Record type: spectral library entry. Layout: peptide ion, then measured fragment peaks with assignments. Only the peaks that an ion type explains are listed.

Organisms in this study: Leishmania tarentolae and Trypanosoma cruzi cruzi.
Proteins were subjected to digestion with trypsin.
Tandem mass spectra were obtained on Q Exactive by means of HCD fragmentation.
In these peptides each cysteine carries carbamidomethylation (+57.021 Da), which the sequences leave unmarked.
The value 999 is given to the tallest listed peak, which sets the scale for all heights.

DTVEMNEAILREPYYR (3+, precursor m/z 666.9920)
-----
• (157.133 66) (int(AI-CO))
• (173.128 85) (int(TV-CO))
• (175.119 194) (y1)
• (185.128 59) (int(AI))
• (189.087 482) (a2)
• (199.071 299) (b2-H2O)
• (201.123 149) (int(TV))
• (217.082 409) (b2)
• (229.118 173) (int(VE))
• (244.093 37) (int(NE))
• (298.140 403) (b3-H2O)
• (315.129 48) (int(NEA))
• (316.150 61) (b3)
• (445.195 46) (b4)
• (498.767 42) (y7^2+)
• (590.827 143) (y9^2+)
• (598.298 235) (y4)
• (655.348 90) (y10^2+)
• (712.371 258) (y11^2+)
• (727.343 62) (y5)
• (777.891 595) (y12^2+)
• (833.407 147) (y13-H2O^2+)
• (842.412 999) (y13^2+)
• (866.411 54) (y6-NH3)
• (891.946 458) (y14^2+)
• (979.495 77) (y7-NH3)
• (1092.580 45) (y8-NH3)
• (1163.615 37) (y9-NH3)
-----
Estimated probability: 0.99